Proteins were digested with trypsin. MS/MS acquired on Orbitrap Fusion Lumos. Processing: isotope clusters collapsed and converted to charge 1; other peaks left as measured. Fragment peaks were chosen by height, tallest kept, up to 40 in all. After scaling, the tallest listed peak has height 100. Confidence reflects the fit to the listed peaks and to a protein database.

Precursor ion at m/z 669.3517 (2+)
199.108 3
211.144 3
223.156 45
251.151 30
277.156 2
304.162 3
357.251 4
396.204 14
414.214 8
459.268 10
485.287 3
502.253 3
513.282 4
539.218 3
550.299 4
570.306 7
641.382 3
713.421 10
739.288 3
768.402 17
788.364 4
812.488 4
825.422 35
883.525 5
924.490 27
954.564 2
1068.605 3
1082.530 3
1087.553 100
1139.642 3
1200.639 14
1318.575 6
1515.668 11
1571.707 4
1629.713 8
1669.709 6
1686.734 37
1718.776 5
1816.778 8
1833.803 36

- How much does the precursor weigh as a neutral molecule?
  Take the m/z, subtract 1.00728, multiply what remains by 2, and you get 1336.689 Da.

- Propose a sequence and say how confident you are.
  HIYVGPPDVNAR (99%)

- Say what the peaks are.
  223.156 a2
251.151 b2
277.156 IY internal
396.204 b3-H2O
414.214 b3
459.268 y4
485.287 a4
513.282 b4
570.306 b5
768.402 y7
825.422 y8
924.490 y9
1087.553 y10
1200.639 y11

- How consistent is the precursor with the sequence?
  Calculated m/z: 669.3517; error: 0.0 ppm.

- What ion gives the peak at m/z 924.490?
  The peak at m/z 924.490 comes from y9, that is, the last 9 residues (VGPPDVNAR), charge 1+.